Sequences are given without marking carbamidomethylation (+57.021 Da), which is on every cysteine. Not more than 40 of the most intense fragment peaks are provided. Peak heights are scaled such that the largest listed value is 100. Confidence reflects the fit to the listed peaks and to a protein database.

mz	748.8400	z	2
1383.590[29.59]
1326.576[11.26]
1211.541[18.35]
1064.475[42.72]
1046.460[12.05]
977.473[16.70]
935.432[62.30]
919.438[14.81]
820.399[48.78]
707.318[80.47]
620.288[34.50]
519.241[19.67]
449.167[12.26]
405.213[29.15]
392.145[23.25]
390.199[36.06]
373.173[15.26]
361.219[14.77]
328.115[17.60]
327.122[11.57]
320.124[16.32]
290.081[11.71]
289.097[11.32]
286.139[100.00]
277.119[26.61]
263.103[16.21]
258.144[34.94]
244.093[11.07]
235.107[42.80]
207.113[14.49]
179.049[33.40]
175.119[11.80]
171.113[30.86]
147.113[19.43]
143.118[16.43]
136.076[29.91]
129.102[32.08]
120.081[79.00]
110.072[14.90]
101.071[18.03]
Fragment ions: {"y1+": 147.113, "y3+": 390.199, "y4+": 519.241, "y5+": 620.288, "y6+": 707.318, "y7+": 820.399, "y8+": 935.432, "y9+": 1064.475, "y10+": 1211.541, "y11+": 1326.576, "y12+": 1383.590, "b2+": 171.113, "b3+": 286.139, "y1-H2O+": 129.102, "y3-NH3+": 373.173, "y9-H2O+": 1046.460, "a2+": 143.118, "a3+": 258.144, "int(DF-CO)": 235.107, "int(EN)": 244.093, "int(DF)": 263.103, "int(FE)": 277.119, "int(GDF)": 320.124, "int(DFE)": 392.145, "int(GDFE)": 449.167, "imm F": 120.081}
Peptide: IGDFEDLSTENEK
Match probability: 99%
Runners-up: none
Modifications: none
Matched intensity: 78%
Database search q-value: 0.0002
Observed mass: 1495.665 Da

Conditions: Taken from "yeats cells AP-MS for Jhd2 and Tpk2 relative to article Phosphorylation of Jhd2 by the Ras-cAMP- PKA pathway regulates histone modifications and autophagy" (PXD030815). Sample species: Saccharomyces cerevisiae. The study asks how glucose availability, via the Ras-cAMP-PKA pathway, regulates histone H3K4 trimethylation through phosphorylation of the demethylase Jhd2 by the PKA subunit Tpk2. Affinity purification-mass spectrometry of tagged Jhd2 and Tpk2 from yeast was used to find interacting proteins and to map Jhd2 phosphorylation sites (S321, S340). Sample details: material: affinity-purified protein complexes from cell lysate; medium: YPD rich medium; time: grown to OD600 1.0; extract: anti-FLAG or IgG bead affinity purification, on-bead trypsin digest. Digestion was done with trypsin. Acquisition: HCD on Q Exactive HF.